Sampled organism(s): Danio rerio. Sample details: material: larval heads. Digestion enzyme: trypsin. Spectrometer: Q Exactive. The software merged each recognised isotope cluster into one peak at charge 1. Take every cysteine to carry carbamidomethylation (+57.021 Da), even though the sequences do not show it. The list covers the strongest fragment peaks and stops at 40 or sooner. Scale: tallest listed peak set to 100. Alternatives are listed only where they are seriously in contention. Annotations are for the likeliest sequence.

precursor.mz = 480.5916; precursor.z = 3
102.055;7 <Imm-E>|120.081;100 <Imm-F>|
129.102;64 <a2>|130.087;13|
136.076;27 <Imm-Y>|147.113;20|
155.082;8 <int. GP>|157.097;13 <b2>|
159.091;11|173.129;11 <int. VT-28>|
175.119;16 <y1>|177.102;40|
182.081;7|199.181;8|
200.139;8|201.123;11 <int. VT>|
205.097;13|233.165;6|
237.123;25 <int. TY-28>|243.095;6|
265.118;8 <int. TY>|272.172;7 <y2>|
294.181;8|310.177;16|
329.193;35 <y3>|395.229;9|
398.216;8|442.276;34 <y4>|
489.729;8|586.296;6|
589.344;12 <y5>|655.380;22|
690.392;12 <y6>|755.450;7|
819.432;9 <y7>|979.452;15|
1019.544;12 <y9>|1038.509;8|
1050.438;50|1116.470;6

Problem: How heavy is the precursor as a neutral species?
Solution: Subtract 1.00728 from the m/z and multiply the result by 3: 1438.753 Da.

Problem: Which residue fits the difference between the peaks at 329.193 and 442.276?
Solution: The observed gap, 113.083, agrees with the residue mass of leucine or isoleucine (L/I), 113.084.

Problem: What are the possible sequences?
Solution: GVTYSLETFLGPR - 0.90